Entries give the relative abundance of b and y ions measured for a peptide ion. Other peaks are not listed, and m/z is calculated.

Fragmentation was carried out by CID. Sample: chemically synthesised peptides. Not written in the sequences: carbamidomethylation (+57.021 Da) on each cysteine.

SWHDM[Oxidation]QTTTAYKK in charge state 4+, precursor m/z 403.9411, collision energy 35
<pre>
[147.11,0.06] y(1)
[170.44,0.02] y(4)+++
[219.64,0.06] y(3)++
[255.16,0.09] y(4)++
[263.61,0.13] b(4)++
[274.12,0.17] b(2)
[275.21,0.09] y(2)
[305.68,0.33] y(5)++
[314.17,0.07] y(8)+++
[337.12,0.19] b(5)++
[356.21,0.26] y(6)++
[363.19,0.46] y(9)+++
[411.18,0.07] b(3)
[438.27,0.30] y(3)
[451.68,0.11] b(7)++
[470.76,0.15] y(8)++
[489.55,0.19] b(12)+++
[502.20,0.09] b(8)++
[509.31,1.00] y(4)
[526.20,0.33] b(4)
[544.28,0.20] y(9)++
[552.72,0.02] b(9)++
[588.24,0.02] b(10)++
[601.79,0.04] y(10)++
[610.36,0.19] y(5)
[670.32,0.06] y(11)++
[673.24,0.04] b(5)
[711.40,0.06] y(6)
</pre>

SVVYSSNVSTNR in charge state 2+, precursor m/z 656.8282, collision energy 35
<pre>
[187.11,0.03] b(2)
[286.18,0.24] b(3)
[289.16,0.08] y(2)
[390.21,0.24] y(3)
[432.71,0.01] y(8)++
[449.24,0.16] b(4)
[477.24,0.96] y(4)
[514.24,0.20] y(9)++
[536.27,0.11] b(5)
[563.78,1.00] y(10)++
[576.31,0.20] y(5)
[613.31,0.03] y(11)++
[623.30,0.05] b(6)
[690.35,0.21] y(6)
[737.35,0.06] b(7)
[777.38,0.38] y(7)
[836.41,0.45] b(8)
[864.42,0.78] y(8)
[923.45,0.12] b(9)
[1024.49,0.03] b(10)
[1027.48,0.70] y(9)
[1126.55,0.19] y(10)
[1138.54,0.03] b(11)
</pre>

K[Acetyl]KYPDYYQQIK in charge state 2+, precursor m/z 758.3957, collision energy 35
<pre>
[260.20,0.01] y(2)
[299.21,0.19] b(2)
[388.26,0.01] y(3)
[462.27,0.42] b(3)
[516.31,0.02] y(4)
[609.30,0.01] y(9)++
[628.80,0.04] b(9)++
[673.34,0.05] y(10)++
[674.35,0.11] b(5)
[679.38,0.05] y(5)
[685.34,0.03] b(10)++
[837.41,0.05] b(6)
[842.44,0.18] y(6)
[957.47,0.04] y(7)
[1000.48,0.04] b(7)
[1054.52,1.00] y(8)
[1128.54,0.04] b(8)
[1217.58,0.57] y(9)
[1256.59,0.05] b(9)
[1369.68,0.05] b(10)
</pre>

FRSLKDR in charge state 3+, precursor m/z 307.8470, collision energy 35
<pre>
[175.12,0.40] y(1)
[196.11,0.09] b(3)++
[209.62,0.09] y(3)++
[252.65,0.02] b(4)++
[266.17,0.06] y(4)++
[290.15,1.00] y(2)
[304.18,0.01] b(2)
[316.70,0.04] b(5)++
[374.21,0.27] b(6)++
[387.73,0.20] y(6)++
[391.21,0.25] b(3)
[418.24,0.44] y(3)
[504.29,0.49] b(4)
[531.32,0.01] y(4)
</pre>

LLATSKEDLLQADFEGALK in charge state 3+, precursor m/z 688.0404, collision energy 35
<pre>
[227.18,0.09] b(2)
[260.20,0.02] y(2)
[298.21,0.04] b(3)
[388.26,0.08] y(4)
[399.26,0.03] b(4)
[425.72,0.02] y(8)++
[486.29,0.07] b(5)
[489.75,0.17] y(9)++
[517.30,0.07] y(5)
[542.82,0.16] b(10)++
[546.29,0.10] y(10)++
[602.83,0.01] y(11)++
[606.85,0.40] b(11)++
[614.39,0.01] b(6)
[642.36,0.22] b(12)++
[660.35,0.01] y(12)++
[664.37,0.10] y(6)
[699.88,0.03] b(13)++
[773.41,0.04] b(14)++
[779.39,0.29] y(7)
[788.91,0.02] y(14)++
[832.43,0.09] y(15)++
[837.93,0.06] b(15)++
[850.43,0.46] y(8)
[858.46,0.04] b(8)
[866.44,0.02] b(16)++
[882.95,0.18] y(16)++
[901.96,0.06] b(17)++
[918.47,1.00] y(17)++
[958.50,0.10] b(18)++
[971.54,0.14] b(9)
[975.01,0.03] y(18)++
[978.49,0.23] y(9)
[1084.62,0.14] b(10)
</pre>

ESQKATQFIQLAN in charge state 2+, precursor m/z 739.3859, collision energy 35
<pre>
[317.18,0.09] y(3)
[345.14,0.02] b(3)
[445.24,0.54] y(4)
[460.73,0.01] b(8)++
[473.24,0.08] b(4)
[517.27,0.08] b(9)++
[544.27,0.10] b(5)
[558.32,0.20] y(5)
[567.32,0.04] y(10)++
[581.30,0.24] b(10)++
[631.35,0.13] y(11)++
[637.84,0.90] b(11)++
[645.32,0.18] b(6)
[673.36,1.00] b(12)++
[674.86,0.09] y(12)++
[705.39,0.28] y(6)
[773.38,0.24] b(7)
[833.45,0.16] y(7)
[920.45,0.19] b(8)
[934.50,0.08] y(8)
[1005.54,0.05] y(9)
[1033.53,0.90] b(9)
[1133.63,0.03] y(10)
[1161.59,0.29] b(10)
[1274.67,0.13] b(11)
[1345.71,0.02] b(12)
</pre>

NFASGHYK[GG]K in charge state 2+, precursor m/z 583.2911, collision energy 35
<pre>
[262.12,0.47] b(2)
[333.16,0.35] b(3)
[345.19,0.07] y(4)++
[373.70,0.04] y(5)++
[389.25,0.20] y(2)
[417.22,0.14] y(6)++
[420.19,0.07] b(4)
[452.74,0.74] y(7)++
[477.21,0.04] b(5)
[510.24,0.04] b(8)++
[526.27,0.90] y(8)++
[552.31,0.41] y(3)
[614.27,0.15] b(6)
[689.37,0.22] y(4)
[746.39,0.47] y(5)
[777.33,0.12] b(7)
[833.43,0.98] y(6)
[904.46,1.00] y(7)
[1019.47,0.27] b(8)
</pre>

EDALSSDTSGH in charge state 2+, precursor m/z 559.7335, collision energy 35
<pre>
[213.10,0.01] y(2)
[245.08,0.04] b(2)
[300.13,0.04] y(3)
[316.11,0.08] b(3)
[345.64,0.02] y(7)++
[401.18,0.09] y(4)
[402.18,0.18] y(8)++
[429.20,0.12] b(4)
[437.70,0.03] y(9)++
[495.21,0.02] y(10)++
[516.20,0.19] y(5)
[603.24,0.45] y(6)
[690.27,1.00] y(7)
[718.29,0.02] b(7)
[803.35,0.12] y(8)
[874.39,0.07] y(9)
</pre>

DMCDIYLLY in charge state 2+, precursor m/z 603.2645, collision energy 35
<pre>
[182.08,0.16] y(1)
[247.07,0.01] b(2)
[295.17,0.07] y(2)
[408.25,0.16] y(3)
[522.13,0.04] b(4)
[571.31,0.74] y(4)
[635.22,1.00] b(5)
[798.28,0.28] b(6)
[799.42,0.10] y(6)
[911.36,0.17] b(7)
[959.45,0.01] y(7)
[1024.45,0.62] b(8)
</pre>

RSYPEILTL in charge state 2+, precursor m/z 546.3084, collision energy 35
<pre>
[233.15,0.18] y(2)
[346.23,0.06] y(3)
[407.20,0.02] b(3)
[430.24,0.13] b(7)++
[459.32,0.02] y(4)
[480.76,1.00] b(8)++
[633.30,0.03] b(5)
[685.41,0.03] y(6)
[746.38,0.13] b(6)
[859.47,0.39] b(7)
[960.51,0.06] b(8)
</pre>

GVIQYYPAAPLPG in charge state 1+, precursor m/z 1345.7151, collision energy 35
<pre>
[561.30,0.01] b(5)
[622.36,0.38] y(7)
[724.37,0.09] b(6)
[785.42,0.14] y(8)
[821.42,0.02] b(7)
[892.46,0.08] b(8)
[948.48,0.03] y(9)
[963.49,1.00] b(9)
[1060.55,0.03] b(10)
[1076.54,0.03] y(10)
[1173.63,0.56] b(11)
[1189.63,0.02] y(11)
[1270.68,0.02] b(12)
</pre>